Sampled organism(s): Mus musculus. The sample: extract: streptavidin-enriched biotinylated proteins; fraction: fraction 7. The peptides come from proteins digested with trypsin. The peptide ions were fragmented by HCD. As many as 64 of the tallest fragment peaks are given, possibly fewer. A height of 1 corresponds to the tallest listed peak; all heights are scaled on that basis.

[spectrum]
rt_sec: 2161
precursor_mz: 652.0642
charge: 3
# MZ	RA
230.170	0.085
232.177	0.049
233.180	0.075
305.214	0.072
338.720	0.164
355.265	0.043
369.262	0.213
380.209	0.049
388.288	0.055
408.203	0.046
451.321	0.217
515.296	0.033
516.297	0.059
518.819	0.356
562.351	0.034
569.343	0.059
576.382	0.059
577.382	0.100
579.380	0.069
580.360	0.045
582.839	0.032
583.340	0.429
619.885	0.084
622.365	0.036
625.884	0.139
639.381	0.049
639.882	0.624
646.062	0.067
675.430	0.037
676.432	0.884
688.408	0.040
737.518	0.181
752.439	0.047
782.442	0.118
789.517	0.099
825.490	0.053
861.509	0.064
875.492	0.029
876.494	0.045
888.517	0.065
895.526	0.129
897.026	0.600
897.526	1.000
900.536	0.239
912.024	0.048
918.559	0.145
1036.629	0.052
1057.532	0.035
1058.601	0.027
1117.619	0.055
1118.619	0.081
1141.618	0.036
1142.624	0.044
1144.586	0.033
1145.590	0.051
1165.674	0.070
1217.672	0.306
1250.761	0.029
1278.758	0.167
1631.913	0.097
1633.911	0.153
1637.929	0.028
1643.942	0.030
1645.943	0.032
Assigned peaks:
  451.321 y1 +K(+304.21)
  579.380 y2 +Q
  676.432 y3 +P
  338.720 y3(2+)
  789.517 y4 +L
  918.559 y5 +E
  1217.672 y8 +PSD
  737.518 b1 +(+304.21)-K(+304.21)
  369.262 b1(2+)
  1036.629 b4 +PSD
  518.819 b4(2+)
  1165.674 b5 +E
  583.340 b5(2+)
  1278.758 b6 +L
  639.882 b6(2+)
  688.408 b7(2+) +P
  752.439 b8(2+) +Q
  562.351 y2-17
  1250.761 a6
  646.062 prec-18(3+)
  305.214 cleaved tag
Assignment: (+304.21)-K(+304.21)PSDELPQK(+304.21)
How sure: 0.99
Modifications: a TMTpro tag on the N-terminus, a TMTpro tag on K1 and a TMTpro tag on K9 | Theoretical neutral mass: 1953.1717 Da | Precursor mass error: -0.5 ppm | Intensity explained: 50% | Bond coverage: 6 of 8 | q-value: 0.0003 | Source protein: Sacsin (Sacs, Q9JLC8) | Residues: 1805-1813 | Species: Mus musculus | Measured neutral mass: 1953.171 Da | Stretches of unproven order: P2-D4